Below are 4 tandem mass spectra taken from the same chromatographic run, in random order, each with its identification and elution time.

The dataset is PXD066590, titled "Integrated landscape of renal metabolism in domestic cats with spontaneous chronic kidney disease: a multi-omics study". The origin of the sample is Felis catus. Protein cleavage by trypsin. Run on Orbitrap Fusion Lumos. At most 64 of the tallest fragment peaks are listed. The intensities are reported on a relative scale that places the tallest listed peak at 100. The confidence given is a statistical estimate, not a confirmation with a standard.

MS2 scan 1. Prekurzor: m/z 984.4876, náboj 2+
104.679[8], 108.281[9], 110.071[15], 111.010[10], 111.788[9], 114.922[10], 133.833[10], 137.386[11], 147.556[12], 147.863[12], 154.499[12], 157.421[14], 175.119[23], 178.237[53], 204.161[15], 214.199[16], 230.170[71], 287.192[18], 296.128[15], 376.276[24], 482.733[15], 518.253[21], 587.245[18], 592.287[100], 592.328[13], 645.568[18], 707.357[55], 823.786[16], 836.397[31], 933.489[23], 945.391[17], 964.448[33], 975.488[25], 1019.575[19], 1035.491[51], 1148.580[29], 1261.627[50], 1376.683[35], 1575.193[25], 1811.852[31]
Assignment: [TMT6plex]-GFGTDEQAIIDC[Carbamidomethyl]LGSR
Probability correct: 99%
Next best: n/a
Peak identities:
mz,ion
592.287,y5
230.170,tag ion
707.357,b5
1035.491,b8
1261.627,y11
1376.683,b11
964.448,b7
836.397,b6
1148.580,b9
975.488,precursor-H2O++
933.489,y8
175.119,y1
287.192,b1
592.328,b4
RT: 130.8 min

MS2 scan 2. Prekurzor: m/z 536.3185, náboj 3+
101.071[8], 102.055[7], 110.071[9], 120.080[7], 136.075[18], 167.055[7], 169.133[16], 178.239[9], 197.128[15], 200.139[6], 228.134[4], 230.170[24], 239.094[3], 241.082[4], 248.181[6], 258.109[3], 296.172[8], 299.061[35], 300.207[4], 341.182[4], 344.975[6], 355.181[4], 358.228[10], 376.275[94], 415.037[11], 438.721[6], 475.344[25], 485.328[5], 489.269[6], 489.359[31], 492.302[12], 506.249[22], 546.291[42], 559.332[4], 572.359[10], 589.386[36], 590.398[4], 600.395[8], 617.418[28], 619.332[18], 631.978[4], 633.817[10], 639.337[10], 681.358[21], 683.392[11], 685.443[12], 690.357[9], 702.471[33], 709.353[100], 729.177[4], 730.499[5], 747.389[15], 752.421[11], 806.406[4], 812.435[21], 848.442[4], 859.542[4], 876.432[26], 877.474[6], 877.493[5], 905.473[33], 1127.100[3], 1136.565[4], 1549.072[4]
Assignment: [TMT6plex]-QMGYPVLNVK[TMT6plex]
Probability correct: 99%
Next best: n/a
Peak identities:
mz,ion
709.353,b4
376.275,y1
546.291,b3
589.386,y3
905.473,b6
702.471,y4
475.344,y2
230.170,tag ion
681.358,a4
136.075,immonium Y
169.133,int(PV-CO)
197.128,int(PV)
685.443,y4-NH3
358.228,b1
572.359,y3-NH3
101.071,immonium Q
200.139,int(LN-CO)
489.269,b2
877.474,a6
806.406,b5
228.134,int(LN)
RT: 103.2 min

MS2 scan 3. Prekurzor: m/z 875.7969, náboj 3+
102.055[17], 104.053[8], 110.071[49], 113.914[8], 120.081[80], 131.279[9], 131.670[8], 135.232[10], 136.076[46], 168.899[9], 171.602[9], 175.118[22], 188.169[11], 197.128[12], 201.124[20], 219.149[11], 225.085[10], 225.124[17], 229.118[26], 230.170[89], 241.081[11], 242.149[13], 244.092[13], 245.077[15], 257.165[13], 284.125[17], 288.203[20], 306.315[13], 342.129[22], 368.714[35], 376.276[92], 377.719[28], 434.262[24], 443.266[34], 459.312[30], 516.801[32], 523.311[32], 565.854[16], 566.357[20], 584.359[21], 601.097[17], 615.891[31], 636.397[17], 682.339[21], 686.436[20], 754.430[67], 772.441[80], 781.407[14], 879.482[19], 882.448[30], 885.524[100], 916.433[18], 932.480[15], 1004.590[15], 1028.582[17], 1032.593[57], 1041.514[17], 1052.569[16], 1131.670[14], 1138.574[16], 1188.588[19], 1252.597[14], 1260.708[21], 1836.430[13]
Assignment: [TMT6plex]-VSPATSLFVELDEEENLM[Oxidation]K[TMT6plex]
Probability correct: 99%
Next best: n/a
Peak identities:
mz,ion
885.524,b7
376.276,y1
230.170,tag ion
772.441,b6
120.081,immonium F
754.430,b6-H2O
1032.593,b8
523.311,y2
459.312,y2-CH4SO
1260.708,b10
584.359,b4
686.436,y4-CH4SO
566.357,b4-H2O
879.482,y5
636.397,y3
102.055,immonium E
1131.670,b9
1252.597,y8
104.053,immonium M
RT: 148.9 min

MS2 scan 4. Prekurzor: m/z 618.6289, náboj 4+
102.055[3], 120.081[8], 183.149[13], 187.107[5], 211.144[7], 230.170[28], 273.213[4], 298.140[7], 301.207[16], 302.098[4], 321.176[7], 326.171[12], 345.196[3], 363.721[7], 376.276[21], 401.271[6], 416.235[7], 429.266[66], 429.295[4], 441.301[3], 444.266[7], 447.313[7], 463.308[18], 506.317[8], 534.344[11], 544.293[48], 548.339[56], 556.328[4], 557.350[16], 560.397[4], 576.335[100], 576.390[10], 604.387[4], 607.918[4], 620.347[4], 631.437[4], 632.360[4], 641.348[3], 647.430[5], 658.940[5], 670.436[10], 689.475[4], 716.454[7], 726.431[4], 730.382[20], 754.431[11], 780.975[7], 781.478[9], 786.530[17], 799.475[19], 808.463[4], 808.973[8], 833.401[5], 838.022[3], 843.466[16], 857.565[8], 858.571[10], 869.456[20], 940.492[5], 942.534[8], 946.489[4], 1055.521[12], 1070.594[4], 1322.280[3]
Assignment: [TMT6plex]-DVIIEIEDTK[TMT6plex]PLLASK[TMT6plex]
Probability correct: 99%
Next best: n/a
Peak identities:
mz,ion
230.170,tag ion
376.276,y1
799.475,b5
463.308,y2
557.350,b3
534.344,y3
670.436,b4
857.565,y6
444.266,b2
647.430,y4
607.918,y7++
345.196,b1
102.055,immonium E
RT: 142.3 min